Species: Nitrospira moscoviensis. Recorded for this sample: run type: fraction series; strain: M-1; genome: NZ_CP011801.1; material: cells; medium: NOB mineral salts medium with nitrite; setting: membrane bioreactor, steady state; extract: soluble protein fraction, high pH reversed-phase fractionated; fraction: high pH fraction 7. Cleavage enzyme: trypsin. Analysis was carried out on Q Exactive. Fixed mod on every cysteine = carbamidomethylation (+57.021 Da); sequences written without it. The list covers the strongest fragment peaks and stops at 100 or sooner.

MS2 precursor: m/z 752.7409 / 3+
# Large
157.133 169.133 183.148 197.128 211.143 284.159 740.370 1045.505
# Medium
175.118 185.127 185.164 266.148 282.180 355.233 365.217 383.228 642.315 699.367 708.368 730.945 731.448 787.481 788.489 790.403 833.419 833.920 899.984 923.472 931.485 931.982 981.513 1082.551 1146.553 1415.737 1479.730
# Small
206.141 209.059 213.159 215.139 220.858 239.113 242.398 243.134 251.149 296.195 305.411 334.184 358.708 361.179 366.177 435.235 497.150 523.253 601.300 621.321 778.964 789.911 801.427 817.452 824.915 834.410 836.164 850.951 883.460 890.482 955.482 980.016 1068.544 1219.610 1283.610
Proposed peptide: AIPLPVSVPVHTPLM(+15.99)QQAADR
Reliability: 0.99
Also possible: none found
Modifications: oxidation on M15
Formula: C100H166N28O29S
Theoretical neutral mass: 2255.2096 Da
Precursor mass error: -3.9 ppm
Share of listed intensity explained: 48%
Bonds covered: 11 of 20
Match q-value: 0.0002
Protein match: Malonyl CoA-acyl carrier protein transacylase (fabD, A0A0K2G8B4)
Protein positions: 191-211
Protein's organism: Nitrospira moscoviensis
Labelled peaks:
  175.118 y1
  361.179 y3
  1045.505 y9
  523.253 y9++
  1146.553 y10
  1283.610 y11
  642.315 y11++
  1479.730 y13
  740.370 y13++
  789.911 y14++
  833.419 y15++
  931.485 y17++
  185.127 b2
  282.180 b3
  981.513 y9-CH4SO
  1082.551 y10-CH4SO
  1219.610 y11-CH4SO
  1415.737 y13-CH4SO
  708.368 y13-CH4SO++
  157.133 a2
  266.148 PVS-H2O internal
  284.159 PVS internal
  296.195 VPV internal
  334.184 PVH internal
  383.228 PVSV internal
  435.235 PVHT internal
  833.920 y15++ M+1
  931.982 y17++ M+1